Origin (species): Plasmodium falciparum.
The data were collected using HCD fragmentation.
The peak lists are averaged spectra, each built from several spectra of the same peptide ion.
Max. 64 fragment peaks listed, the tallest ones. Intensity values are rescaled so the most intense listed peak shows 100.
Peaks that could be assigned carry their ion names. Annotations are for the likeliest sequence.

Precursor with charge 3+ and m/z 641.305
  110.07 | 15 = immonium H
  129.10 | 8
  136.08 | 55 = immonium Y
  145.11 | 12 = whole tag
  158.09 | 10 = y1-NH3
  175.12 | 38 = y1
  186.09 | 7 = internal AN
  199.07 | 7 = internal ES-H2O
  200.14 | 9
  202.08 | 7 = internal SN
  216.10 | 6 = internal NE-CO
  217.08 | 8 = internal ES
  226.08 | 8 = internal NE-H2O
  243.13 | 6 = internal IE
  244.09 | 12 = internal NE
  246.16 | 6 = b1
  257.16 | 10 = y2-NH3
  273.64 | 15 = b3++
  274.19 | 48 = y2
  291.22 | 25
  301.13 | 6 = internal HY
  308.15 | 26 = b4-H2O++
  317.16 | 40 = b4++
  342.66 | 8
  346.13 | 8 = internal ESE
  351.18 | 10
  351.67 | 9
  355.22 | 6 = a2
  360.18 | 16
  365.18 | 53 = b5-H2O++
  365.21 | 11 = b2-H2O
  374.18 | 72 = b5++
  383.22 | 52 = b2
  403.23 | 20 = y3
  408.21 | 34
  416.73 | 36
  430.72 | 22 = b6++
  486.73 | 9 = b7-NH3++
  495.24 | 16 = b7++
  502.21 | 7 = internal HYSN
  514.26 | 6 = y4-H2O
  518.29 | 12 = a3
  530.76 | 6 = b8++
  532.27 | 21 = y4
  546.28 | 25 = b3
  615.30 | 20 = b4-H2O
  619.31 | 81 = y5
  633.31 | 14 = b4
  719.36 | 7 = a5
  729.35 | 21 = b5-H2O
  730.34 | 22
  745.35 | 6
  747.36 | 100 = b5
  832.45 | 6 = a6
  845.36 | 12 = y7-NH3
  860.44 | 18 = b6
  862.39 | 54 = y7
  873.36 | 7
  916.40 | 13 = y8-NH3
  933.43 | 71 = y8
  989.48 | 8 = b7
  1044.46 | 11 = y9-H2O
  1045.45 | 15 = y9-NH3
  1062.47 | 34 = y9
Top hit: [+144.1021]-THYSNIEANESEEVR, 99%
Bond coverage: 13 of 14; Residues whose order the peaks leave open: N9-E10